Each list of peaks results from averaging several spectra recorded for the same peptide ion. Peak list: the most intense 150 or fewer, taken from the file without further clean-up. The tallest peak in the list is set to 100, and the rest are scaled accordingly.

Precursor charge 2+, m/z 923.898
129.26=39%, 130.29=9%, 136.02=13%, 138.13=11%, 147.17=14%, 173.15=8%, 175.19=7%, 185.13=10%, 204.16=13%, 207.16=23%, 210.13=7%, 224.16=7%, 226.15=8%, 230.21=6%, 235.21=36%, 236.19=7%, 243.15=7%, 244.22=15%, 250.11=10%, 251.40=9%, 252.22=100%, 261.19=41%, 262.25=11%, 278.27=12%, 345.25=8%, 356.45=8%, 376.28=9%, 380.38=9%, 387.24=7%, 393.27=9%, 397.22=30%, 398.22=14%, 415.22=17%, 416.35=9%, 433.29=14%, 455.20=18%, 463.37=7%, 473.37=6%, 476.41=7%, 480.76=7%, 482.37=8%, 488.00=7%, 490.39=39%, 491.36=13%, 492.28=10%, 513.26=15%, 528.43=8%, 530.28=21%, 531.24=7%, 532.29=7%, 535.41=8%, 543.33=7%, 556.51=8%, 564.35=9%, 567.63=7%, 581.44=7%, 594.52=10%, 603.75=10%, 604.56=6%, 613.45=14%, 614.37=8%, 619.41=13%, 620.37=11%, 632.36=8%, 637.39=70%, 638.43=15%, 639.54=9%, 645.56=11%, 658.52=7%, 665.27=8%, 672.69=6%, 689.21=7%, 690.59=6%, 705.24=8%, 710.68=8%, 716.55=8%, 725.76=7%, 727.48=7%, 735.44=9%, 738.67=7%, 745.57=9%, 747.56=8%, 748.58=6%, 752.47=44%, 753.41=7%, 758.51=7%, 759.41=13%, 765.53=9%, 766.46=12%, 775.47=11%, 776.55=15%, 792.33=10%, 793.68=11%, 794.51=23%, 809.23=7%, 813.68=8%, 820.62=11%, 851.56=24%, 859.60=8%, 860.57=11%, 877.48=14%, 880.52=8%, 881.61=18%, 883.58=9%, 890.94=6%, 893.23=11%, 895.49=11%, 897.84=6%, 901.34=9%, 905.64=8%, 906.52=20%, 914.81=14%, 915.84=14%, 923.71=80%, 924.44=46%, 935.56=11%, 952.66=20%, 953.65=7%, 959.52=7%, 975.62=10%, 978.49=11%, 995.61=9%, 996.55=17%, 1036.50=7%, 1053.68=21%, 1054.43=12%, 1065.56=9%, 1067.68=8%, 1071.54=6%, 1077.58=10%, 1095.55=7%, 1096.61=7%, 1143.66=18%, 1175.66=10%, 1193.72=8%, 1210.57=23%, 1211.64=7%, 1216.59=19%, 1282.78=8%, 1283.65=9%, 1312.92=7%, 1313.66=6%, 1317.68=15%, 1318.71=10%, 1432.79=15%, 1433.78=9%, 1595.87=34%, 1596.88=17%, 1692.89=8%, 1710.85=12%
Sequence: HNYDTYTTVDFGGDNK (very high)
Modifications: none | Formula: C80H111N21O30 | Cleavages seen: 14 of 15 | Order not fixed by the main ion series: H1-N2
Peaks accounted for:
- 129.26: y1-H2O
- 136.02: Imm-Y
- 147.17: y1
- 224.16: a2
- 235.21: b2-NH3
- 244.22: y2-NH3
- 252.22: b2
- 261.19: y2
- 376.28: y3
- 387.24: a3
- 397.22: b3-H2O
- 415.22: b3
- 433.29: y4
- 473.37: y5-NH3
- 490.39: y5
- 491.36: y5 iso1
- 513.26: b4-NH3
- 530.28: b4
- 531.24: b4 iso1
- 613.45: b5-H2O
- 619.41: y6-H2O
- 637.39: y6
- 638.43: y6 iso1
- 735.44: y7-NH3
- 752.47: y7
- 753.41: y7 iso1
- 766.46: a6
- 776.55: b6-H2O
- 794.51: b6
- 851.56: y8
- 877.48: b7-H2O
- 895.49: b7
- 935.56: y9-NH3
- 952.66: y9
- 953.65: y9 iso1
- 978.49: b8-H2O
- 996.55: b8
- 1036.50: y10-NH3
- 1053.68: y10
- 1067.68: a9
- 1077.58: b9-H2O
- 1095.55: b9
- 1193.72: b10-NH3
- 1210.57: b10
- 1211.64: b10 iso1
- 1216.59: y11
- 1317.68: y12
- 1318.71: y12 iso1
- 1432.79: y13
- 1433.78: y13 iso1
- 1595.87: y14
- 1596.88: y14 iso1

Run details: Organism of origin: Zea mays. For these spectra the fragmentation method was HCD. MS2 resolution: low (0.5 m/z tolerance).